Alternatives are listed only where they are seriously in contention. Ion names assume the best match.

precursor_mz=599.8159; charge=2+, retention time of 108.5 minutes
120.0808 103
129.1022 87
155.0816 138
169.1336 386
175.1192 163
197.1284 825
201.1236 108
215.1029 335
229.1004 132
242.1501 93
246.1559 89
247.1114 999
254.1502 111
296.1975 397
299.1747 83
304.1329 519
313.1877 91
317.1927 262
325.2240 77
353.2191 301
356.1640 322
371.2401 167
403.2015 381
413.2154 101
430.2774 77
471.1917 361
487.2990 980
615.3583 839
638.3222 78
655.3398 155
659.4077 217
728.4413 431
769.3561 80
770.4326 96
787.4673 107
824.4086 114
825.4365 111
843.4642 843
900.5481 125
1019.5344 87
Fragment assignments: 175.1192 [y1] | 215.1029 [internal VD] | 229.1004 [a2] | 242.1501 [internal LQ] | 246.1559 [y2] | 313.1877 [internal GLAA] | 317.1927 [y3] | 356.1640 [b3] | 430.2774 [y4] | 471.1917 [b4] | 487.2990 [y5] | 615.3583 [y6] | 728.4413 [y7] | 769.3561 [b7] | 843.4642 [y8]
What it could be:
1) C[Pyro-carbamidomethyl]IVDLQGLAAR, 70%

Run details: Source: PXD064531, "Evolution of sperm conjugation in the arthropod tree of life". Conditions of this sample: organism: Cuerna striata; material: spermatostyles (pooled from several males); extract: SDS-PAGE gel slice, in-gel tryptic digest; fraction: gel slice 4. The sample was digested using trypsin. The instrument in this experiment was Orbitrap Fusion Lumos.